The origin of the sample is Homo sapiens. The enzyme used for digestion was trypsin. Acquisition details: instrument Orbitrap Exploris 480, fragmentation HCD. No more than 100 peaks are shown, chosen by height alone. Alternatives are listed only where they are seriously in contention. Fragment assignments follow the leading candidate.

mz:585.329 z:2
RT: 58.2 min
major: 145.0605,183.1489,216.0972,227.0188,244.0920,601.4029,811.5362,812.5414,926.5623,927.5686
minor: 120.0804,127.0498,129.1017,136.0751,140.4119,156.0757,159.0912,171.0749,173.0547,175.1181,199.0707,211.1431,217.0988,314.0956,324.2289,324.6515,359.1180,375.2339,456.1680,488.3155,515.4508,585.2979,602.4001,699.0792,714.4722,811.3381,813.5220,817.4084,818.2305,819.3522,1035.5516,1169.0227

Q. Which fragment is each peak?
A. 811.5362: y7, 216.0972: a2, 812.5414: y7 13C, 926.5623: y8, 601.4029: y5, 244.0920: b2, 145.0605: a1, 183.1489: int PI-CO, 927.5686: y8 13C, 359.1180: b3, 175.1181: y1, 375.2339: y3, 488.3155: y4, 211.1431: int PI, 324.2289: int PIL, 173.0547: b1, 217.0988: a2 13C, 456.1680: b4

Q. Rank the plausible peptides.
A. [Carbamidomethyl]-DADPILISLR (confidence 85%)

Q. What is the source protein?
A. Coronin-1B (CORO1B, Q9BR76), residues 384 to 393.

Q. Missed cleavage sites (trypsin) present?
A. Missed cleavages: none.

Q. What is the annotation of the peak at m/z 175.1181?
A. For m/z 175.1181, the assignment is y1: the last residue (R), charge 1+.

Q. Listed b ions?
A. b1, b2, b3 and b4.